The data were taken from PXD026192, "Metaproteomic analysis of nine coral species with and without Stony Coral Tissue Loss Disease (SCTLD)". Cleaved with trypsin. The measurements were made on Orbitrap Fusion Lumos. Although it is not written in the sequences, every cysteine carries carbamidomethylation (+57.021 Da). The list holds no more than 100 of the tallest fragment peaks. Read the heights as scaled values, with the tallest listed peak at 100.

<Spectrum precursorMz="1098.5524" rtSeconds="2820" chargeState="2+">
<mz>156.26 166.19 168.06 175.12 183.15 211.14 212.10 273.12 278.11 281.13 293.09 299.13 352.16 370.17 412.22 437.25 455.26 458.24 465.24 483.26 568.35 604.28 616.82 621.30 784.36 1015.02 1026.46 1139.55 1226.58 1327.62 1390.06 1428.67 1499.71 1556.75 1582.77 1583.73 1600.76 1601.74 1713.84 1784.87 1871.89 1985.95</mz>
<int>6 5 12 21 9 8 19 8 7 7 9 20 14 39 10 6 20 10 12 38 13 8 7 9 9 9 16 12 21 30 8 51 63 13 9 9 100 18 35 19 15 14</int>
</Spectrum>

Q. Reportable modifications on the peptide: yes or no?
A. Negative.

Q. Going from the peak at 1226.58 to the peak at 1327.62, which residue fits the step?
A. The spacing comes out at 101.04. That corresponds to threonine (T), residue mass 101.05.

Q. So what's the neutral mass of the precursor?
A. 2195.090 Da, i.e. (m/z − 1.00728) × 2.

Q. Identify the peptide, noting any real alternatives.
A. IPNSAITATTSLNQYYGPER [near certain]

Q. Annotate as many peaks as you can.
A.
ion	m/z
y14	1600.76
y13	1499.71
y12	1428.67
int PNSA	370.17
b5	483.26
y15	1713.84
y11	1327.62
y10	1226.58
y1	175.12
a5	455.26
int PNS	299.13
int PN	212.10
y16	1784.87
y8	1026.46
y17	1871.89
y18	1985.95
y9	1139.55
b5-18	465.24
b4	412.22
y4	458.24
y5	621.30
y14-17	1583.73
y6	784.36
a2	183.15
b2	211.14
int NSA	273.12
y5-17	604.28